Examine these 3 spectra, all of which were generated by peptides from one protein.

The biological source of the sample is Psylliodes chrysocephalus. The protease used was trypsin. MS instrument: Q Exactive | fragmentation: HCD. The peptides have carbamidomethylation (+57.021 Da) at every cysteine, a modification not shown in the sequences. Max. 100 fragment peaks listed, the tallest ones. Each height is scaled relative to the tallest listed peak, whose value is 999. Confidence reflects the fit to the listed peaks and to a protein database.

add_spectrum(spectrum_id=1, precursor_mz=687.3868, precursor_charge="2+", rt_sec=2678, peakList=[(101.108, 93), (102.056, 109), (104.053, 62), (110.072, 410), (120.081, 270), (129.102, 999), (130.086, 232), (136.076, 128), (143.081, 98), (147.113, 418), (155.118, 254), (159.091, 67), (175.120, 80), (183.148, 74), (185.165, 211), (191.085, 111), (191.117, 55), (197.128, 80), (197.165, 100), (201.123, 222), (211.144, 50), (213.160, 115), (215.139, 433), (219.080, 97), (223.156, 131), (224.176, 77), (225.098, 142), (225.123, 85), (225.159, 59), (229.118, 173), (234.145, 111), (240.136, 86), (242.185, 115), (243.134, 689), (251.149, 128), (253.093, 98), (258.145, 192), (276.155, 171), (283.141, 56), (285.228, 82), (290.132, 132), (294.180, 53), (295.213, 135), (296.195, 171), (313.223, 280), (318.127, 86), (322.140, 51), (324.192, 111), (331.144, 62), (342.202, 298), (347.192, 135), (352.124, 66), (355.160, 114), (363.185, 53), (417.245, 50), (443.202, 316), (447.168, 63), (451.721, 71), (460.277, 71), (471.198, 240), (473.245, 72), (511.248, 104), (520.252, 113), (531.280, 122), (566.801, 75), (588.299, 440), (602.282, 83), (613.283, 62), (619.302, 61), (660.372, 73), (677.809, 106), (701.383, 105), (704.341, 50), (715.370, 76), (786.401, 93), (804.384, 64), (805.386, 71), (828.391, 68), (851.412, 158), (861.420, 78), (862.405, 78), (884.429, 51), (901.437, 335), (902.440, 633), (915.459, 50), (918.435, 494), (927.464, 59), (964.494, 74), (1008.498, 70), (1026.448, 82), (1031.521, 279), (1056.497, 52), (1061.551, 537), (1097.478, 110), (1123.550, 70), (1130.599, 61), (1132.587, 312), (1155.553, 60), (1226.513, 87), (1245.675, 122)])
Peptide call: KLAPIFDELAEK, probability 0.99
Matched peaks:
- 147.113: y1+
- 276.155: y2+
- 347.192: y3+
- 460.277: y4+
- 704.341: y6+
- 851.412: y7+
- 964.494: y8+
- 1061.551: y9+
- 531.280: y9++
- 1132.587: y10+
- 566.801: y10++
- 1245.675: y11+
- 242.185: b2+
- 313.223: b3+
- 129.102: y1-H2O+
- 130.086: y1-NH3+
- 258.145: y2-H2O+
- 224.176: b2-H2O+
- 225.159: b2-NH3+
- 295.213: b3-H2O+
- 296.195: b3-NH3+
- 101.108: a1+
- 285.228: a3+
- 602.282: internal PIFDE
- 715.370: internal PIFDEL
- 102.056: imm E
- 120.081: imm F
Looks chimeric with: ELVIGCLPQESK (2+, m/z 686.86): y2+ 234.145, b2+ 243.134, b3+ 342.202, y3+ 363.185, y5+ 588.299, y6+ 701.383, y8+ 918.435, y9+ 1031.521

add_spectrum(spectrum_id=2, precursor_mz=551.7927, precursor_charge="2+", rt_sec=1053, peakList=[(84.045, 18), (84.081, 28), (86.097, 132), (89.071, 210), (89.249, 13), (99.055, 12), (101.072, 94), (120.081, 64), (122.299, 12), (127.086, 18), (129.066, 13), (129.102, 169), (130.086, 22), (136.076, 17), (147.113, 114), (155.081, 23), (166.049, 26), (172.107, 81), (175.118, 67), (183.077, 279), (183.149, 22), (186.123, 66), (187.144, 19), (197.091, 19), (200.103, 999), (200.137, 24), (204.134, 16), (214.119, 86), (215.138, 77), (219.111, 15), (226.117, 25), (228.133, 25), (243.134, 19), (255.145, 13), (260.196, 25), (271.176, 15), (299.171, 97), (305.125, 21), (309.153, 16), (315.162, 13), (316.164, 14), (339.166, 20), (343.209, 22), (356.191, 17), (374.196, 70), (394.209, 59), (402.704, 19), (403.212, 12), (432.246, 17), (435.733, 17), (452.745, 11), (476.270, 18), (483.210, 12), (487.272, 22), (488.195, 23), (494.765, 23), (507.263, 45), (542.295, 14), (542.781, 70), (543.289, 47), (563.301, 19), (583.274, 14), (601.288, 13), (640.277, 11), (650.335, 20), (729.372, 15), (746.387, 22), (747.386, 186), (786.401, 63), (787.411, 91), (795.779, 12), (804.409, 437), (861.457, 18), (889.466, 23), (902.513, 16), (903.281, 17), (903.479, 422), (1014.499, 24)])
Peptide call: AQVGPSSSELK, probability 0.99
Matched peaks:
- 147.113: y1+
- 260.196: y2+
- 476.270: y4+
- 563.301: y5+
- 650.335: y6+
- 747.386: y7+
- 374.196: y7++
- 804.409: y8+
- 402.704: y8++
- 903.479: y9+
- 200.103: b2+
- 299.171: b3+
- 356.191: b4+
- 129.102: y1-H2O+
- 130.086: y1-NH3+
- 729.372: y7-H2O+
- 786.401: y8-H2O+
- 1014.499: y10-NH3+
- 507.263: y10-H2O++
- 183.077: b2-NH3+
- 339.166: b4-NH3+
- 172.107: a2+
- 271.176: a3+
- 542.781: precursor-H2O++
- 127.086: internal GP-CO
- 155.081: internal GP
- 200.137: internal QV-CO
- 215.138: internal EL-CO
- 228.133: internal QV
- 243.134: internal EL
- 488.195: internal PSSSE
- 84.045: imm E-H2O
- 84.081: imm K-NH3
- 86.097: imm L/I
- 101.072: imm Q

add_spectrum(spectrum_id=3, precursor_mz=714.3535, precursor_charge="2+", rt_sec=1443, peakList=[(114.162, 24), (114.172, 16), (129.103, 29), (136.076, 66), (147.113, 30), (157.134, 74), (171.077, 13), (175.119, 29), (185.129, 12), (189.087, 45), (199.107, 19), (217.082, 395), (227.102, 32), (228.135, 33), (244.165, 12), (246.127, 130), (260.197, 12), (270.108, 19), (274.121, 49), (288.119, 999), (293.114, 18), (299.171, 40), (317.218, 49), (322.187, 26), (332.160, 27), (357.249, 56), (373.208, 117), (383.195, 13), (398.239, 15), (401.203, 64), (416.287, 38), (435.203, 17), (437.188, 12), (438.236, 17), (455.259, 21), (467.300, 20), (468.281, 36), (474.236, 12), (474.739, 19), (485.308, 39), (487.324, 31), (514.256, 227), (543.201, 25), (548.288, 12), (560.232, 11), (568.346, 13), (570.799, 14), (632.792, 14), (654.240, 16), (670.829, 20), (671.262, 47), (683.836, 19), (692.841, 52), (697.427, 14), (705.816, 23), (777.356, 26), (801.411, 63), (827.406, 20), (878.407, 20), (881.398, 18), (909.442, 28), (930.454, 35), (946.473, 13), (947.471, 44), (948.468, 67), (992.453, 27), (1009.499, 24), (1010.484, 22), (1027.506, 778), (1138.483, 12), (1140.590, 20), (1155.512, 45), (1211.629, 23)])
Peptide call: SEAIPESNDQPLK, probability 0.99
Matched peaks:
- 147.113: y1+
- 260.197: y2+
- 357.249: y3+
- 485.308: y4+
- 801.411: y7+
- 930.454: y8+
- 1027.506: y9+
- 514.256: y9++
- 1140.590: y10+
- 570.799: y10++
- 1211.629: y11+
- 217.082: b2+
- 288.119: b3+
- 401.203: b4+
- 129.103: y1-H2O+
- 467.300: y4-H2O+
- 468.281: y4-NH3+
- 1009.499: y9-H2O+
- 1010.484: y9-NH3+
- 270.108: b3-H2O+
- 383.195: b4-H2O+
- 189.087: a2+
- 373.208: a4+
- 157.134: internal AI-CO
- 185.129: internal AI
- 199.107: internal PE-CO
- 227.102: internal PE
- 543.201: internal PESND
- 671.262: internal PESNDQ

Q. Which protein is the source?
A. Protein disulfide-isomerase (PSYICH_LOCUS4166, A0A9P0CMB4).

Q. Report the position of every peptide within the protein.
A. AQVGPSSSELK (127-137), SEAIPESNDQPLK (355-367), KLAPIFDELAEK (399-410).

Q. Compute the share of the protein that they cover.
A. Out of 491 residues, 36; that is 7%.